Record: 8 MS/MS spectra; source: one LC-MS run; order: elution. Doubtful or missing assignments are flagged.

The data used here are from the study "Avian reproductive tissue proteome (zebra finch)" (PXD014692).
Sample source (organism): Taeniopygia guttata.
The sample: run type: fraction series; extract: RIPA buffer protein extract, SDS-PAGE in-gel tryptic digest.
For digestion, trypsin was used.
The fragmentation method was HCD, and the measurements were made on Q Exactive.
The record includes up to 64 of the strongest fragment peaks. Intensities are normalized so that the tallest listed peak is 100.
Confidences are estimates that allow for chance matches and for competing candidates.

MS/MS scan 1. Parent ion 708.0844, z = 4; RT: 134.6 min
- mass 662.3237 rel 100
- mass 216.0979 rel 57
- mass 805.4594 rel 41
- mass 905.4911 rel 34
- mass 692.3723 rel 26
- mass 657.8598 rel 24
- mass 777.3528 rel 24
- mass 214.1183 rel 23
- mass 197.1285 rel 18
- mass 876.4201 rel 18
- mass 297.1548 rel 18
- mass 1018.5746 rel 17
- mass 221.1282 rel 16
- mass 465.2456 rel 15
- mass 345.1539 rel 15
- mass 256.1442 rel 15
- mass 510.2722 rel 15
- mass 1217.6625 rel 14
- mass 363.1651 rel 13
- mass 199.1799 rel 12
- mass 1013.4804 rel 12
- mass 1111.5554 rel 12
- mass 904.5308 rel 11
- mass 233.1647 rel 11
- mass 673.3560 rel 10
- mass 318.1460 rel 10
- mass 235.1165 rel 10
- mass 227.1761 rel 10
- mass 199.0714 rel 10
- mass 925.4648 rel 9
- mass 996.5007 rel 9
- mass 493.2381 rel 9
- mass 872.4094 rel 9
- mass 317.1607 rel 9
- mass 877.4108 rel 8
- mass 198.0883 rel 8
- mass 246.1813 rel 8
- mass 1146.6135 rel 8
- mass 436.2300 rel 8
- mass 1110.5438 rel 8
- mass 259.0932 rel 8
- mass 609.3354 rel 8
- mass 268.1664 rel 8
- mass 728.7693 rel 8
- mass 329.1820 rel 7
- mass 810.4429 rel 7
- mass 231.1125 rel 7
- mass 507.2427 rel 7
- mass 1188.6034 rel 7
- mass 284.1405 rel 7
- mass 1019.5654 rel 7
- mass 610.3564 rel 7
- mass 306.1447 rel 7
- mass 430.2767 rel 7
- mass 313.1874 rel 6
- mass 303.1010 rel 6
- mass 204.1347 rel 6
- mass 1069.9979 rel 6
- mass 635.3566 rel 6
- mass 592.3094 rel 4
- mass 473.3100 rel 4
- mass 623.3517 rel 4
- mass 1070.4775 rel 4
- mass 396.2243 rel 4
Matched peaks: none made
Sequence: unassigned
Neutral mass: 2828.308 Da
Part of the spectrum fits: VPAQNVLGGLGGGFK (2+), giving b2 (197.1285); b3 (268.1664); b4 (396.2243); y5 (465.2456); b6 (609.3354); y8 (692.3723); y9 (805.4594); y10 (904.5308); y11 (1018.5746); y13 (1217.6625)

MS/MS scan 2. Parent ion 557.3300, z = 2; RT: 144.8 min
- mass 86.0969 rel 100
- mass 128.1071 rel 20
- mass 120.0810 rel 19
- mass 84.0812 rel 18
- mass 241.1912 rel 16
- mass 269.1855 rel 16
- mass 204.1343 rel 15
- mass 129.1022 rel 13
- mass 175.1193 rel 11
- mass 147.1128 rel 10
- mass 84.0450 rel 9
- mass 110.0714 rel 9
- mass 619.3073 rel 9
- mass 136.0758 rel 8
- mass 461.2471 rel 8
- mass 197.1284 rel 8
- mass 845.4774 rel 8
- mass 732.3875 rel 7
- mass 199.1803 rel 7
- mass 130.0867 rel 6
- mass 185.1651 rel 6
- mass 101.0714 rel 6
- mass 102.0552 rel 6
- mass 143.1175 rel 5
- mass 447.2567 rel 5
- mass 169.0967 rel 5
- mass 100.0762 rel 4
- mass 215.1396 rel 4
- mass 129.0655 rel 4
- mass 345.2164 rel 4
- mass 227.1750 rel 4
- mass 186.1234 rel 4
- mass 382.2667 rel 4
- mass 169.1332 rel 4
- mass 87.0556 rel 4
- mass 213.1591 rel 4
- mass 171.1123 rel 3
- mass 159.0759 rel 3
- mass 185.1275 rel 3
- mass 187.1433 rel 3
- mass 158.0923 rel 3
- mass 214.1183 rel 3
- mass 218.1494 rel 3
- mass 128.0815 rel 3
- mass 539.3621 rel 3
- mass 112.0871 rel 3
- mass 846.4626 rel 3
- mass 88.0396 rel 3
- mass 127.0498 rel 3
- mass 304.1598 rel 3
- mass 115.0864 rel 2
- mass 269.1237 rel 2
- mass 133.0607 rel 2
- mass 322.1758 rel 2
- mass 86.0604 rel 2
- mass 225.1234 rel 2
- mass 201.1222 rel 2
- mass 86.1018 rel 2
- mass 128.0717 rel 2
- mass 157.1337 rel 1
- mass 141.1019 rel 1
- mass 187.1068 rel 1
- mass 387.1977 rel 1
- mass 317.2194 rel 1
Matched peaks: none made
Sequence: no peptide assigned
Neutral mass: 1112.645 Da

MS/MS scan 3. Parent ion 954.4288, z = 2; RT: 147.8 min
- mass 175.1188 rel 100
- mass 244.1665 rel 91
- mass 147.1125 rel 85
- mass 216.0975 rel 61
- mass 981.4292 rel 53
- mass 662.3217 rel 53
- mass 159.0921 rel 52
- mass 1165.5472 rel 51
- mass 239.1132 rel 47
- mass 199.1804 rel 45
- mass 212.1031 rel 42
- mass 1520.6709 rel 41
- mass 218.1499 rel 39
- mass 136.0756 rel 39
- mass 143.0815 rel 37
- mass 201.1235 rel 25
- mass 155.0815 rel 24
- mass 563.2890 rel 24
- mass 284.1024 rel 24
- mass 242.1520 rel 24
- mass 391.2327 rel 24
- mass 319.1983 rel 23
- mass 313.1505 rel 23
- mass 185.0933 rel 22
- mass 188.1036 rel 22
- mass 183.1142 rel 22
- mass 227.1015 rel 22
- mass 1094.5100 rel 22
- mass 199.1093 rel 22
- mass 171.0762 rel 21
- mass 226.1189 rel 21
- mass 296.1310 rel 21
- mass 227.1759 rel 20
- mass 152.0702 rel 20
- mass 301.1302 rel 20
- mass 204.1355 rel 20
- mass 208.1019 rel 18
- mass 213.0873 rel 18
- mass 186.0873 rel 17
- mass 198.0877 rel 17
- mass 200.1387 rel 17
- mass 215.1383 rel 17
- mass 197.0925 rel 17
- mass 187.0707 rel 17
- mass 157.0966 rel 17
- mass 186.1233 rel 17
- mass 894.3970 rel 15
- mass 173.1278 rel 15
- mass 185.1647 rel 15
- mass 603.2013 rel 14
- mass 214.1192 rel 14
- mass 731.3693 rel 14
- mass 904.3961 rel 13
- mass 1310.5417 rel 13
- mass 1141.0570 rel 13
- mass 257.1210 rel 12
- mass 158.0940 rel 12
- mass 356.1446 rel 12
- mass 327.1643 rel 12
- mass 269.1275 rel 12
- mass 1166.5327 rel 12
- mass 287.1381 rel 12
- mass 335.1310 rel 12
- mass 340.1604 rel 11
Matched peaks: y2 (244.1665); y1 (147.1125); y8 (981.4292); imm(W) (159.0921); y10 (1165.5472); y13 (1520.6709); b2-NH3 (284.1024); y3 (391.2327); y9 (1094.5100); b2 (301.1302); y7 (894.3970); internal PEE (356.1446)
Sequence: WNSPEEALSDC(+57.02)EVFPK
Probability: 0.99
Theoretical neutral mass: 1906.8407 Da
Mass error: +1.2 ppm
Protein match: Heat shock 70 kDa protein 4 (HSPA4, H0YPI8)
Neutral mass: 1906.843 Da

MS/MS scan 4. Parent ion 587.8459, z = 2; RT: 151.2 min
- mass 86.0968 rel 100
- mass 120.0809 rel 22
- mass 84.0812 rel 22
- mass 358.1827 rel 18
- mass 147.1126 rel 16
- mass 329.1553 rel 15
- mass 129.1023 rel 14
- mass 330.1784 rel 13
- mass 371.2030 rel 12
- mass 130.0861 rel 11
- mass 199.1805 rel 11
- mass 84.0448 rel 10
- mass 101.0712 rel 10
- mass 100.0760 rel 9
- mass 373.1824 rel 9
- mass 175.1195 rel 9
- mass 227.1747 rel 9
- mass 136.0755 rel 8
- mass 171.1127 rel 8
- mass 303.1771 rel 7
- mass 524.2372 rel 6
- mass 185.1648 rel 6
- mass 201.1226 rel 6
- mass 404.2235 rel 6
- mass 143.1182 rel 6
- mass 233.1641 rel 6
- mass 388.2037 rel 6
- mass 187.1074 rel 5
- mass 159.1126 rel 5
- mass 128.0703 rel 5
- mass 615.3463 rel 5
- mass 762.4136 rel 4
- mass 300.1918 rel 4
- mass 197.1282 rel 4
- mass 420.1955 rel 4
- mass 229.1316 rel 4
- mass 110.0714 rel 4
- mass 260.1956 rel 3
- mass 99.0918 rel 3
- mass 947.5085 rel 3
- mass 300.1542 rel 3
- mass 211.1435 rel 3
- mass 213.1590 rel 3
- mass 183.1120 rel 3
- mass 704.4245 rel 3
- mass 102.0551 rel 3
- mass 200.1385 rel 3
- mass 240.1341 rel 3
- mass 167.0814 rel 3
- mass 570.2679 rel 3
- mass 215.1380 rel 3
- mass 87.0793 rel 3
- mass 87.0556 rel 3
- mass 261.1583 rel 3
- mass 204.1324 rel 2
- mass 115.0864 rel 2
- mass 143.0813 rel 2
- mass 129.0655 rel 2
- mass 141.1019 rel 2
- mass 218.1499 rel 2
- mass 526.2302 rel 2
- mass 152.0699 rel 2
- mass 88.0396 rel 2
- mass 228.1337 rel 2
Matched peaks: imm(L/I) (86.0968); imm(F) (120.0809); imm(E-H2O) (84.0448); y1 (175.1195); b2 (187.1074); a2 (159.1126); y5 (615.3463); y6 (762.4136); b3 (300.1918); imm(E) (102.0551)
Sequence: SVLLFPTIER
Probability: 0.55
Close rivals: another sequence or form, probability 0.45
Neutral mass: 1173.677 Da

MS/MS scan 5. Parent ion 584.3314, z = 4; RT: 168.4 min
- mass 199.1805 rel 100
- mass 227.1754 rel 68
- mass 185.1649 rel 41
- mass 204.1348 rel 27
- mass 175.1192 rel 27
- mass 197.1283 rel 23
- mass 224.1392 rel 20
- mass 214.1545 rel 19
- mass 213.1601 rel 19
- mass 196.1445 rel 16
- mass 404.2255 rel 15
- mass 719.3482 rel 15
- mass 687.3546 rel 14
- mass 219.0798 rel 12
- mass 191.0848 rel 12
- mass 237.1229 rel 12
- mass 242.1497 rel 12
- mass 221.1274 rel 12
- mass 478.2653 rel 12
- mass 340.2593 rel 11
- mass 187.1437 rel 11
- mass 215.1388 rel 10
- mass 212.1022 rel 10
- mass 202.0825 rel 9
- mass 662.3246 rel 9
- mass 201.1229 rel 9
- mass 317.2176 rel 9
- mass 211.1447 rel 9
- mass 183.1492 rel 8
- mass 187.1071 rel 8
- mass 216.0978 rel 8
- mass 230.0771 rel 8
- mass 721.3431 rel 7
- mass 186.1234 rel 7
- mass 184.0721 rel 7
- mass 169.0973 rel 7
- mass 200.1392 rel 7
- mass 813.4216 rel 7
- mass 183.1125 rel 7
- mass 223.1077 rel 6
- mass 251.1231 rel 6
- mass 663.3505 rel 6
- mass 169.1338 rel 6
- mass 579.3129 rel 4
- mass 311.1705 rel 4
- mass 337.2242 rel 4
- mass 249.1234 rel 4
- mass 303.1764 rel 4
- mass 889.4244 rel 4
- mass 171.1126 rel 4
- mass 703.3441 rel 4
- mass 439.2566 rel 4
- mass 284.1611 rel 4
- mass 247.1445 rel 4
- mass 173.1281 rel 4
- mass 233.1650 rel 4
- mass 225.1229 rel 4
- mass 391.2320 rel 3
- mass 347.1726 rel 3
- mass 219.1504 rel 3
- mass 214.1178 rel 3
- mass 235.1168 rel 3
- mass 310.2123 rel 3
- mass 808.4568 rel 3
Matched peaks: none made
Sequence: unknown
Neutral mass: 2333.296 Da

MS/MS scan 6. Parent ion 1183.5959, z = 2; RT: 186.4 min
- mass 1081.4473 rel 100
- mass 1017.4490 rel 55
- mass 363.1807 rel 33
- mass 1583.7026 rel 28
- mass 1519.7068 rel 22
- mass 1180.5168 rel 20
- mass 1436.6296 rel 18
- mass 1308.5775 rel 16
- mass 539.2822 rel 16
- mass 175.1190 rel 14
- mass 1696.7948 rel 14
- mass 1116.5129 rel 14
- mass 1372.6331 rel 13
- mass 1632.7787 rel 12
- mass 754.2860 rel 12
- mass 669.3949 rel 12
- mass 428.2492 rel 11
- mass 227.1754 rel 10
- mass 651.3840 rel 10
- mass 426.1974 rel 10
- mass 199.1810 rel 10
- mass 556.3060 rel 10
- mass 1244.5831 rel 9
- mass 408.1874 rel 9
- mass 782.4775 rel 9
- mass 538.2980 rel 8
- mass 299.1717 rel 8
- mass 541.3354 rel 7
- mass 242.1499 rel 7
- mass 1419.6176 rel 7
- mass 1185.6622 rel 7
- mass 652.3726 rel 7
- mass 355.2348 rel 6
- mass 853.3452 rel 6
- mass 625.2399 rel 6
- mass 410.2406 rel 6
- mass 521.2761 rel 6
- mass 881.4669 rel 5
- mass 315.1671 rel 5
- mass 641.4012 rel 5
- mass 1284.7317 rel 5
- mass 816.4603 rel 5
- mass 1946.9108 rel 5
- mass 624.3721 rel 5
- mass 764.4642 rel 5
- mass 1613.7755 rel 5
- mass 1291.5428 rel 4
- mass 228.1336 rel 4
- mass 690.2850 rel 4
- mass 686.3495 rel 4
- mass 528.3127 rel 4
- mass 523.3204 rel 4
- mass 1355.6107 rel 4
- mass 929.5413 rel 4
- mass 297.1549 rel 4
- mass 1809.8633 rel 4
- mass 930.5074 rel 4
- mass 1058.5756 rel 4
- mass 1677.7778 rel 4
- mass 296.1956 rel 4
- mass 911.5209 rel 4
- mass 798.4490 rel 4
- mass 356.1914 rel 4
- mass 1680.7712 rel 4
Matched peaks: none made
Sequence: not identified
Neutral mass: 2365.177 Da

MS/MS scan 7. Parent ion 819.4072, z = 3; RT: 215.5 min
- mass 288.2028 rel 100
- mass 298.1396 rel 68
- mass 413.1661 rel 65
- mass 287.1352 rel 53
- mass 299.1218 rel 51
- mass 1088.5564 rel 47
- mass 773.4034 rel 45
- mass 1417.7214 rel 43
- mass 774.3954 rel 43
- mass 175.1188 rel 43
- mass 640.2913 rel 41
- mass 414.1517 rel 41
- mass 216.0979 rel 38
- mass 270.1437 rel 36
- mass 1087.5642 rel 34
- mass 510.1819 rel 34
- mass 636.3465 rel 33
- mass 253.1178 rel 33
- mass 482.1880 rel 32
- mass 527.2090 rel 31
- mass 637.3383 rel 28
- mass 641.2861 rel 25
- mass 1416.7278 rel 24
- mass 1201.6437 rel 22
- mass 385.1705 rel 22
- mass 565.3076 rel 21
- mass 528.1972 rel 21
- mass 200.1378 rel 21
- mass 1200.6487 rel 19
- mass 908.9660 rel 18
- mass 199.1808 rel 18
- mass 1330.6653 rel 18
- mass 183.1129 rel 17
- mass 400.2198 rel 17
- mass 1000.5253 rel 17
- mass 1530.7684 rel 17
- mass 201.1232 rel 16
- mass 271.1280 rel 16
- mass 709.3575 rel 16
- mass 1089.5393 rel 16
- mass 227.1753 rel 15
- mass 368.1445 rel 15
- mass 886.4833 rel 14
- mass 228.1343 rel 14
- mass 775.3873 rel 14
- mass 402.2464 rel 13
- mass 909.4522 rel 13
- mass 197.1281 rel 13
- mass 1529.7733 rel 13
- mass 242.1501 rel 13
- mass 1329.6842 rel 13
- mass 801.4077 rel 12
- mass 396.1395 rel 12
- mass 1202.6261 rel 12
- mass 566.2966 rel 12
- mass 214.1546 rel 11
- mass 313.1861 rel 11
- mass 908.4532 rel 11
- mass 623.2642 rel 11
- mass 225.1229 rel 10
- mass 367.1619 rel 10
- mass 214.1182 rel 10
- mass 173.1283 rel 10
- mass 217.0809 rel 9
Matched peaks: none made
Sequence: no confident match
Neutral mass: 2455.200 Da

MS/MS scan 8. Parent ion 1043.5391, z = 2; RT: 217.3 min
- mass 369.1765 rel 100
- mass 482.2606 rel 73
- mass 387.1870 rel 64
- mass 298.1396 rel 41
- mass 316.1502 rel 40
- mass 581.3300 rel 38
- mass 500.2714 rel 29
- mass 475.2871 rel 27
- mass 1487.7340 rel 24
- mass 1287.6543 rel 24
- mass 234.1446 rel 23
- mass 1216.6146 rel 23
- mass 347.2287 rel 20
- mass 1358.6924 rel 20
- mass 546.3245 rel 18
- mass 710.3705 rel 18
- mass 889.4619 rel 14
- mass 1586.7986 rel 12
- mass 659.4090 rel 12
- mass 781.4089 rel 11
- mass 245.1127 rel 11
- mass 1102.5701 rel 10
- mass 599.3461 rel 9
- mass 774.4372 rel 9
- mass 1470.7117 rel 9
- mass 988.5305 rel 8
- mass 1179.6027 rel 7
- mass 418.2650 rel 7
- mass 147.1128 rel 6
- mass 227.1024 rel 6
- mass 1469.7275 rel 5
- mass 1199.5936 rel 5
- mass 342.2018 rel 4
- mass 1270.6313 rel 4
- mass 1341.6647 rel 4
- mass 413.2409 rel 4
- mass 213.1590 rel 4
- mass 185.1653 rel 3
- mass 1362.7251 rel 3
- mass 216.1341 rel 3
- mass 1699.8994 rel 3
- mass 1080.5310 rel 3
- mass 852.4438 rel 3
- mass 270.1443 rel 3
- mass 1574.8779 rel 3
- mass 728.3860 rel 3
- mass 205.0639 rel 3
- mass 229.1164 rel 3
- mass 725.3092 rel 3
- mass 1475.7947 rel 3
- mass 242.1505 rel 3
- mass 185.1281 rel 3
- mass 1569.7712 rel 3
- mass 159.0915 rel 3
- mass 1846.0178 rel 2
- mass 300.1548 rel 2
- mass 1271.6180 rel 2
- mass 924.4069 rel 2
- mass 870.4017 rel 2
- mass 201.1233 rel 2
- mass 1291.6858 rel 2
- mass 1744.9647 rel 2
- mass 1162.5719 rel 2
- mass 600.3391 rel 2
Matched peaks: none made
Sequence: none found
Neutral mass: 2085.064 Da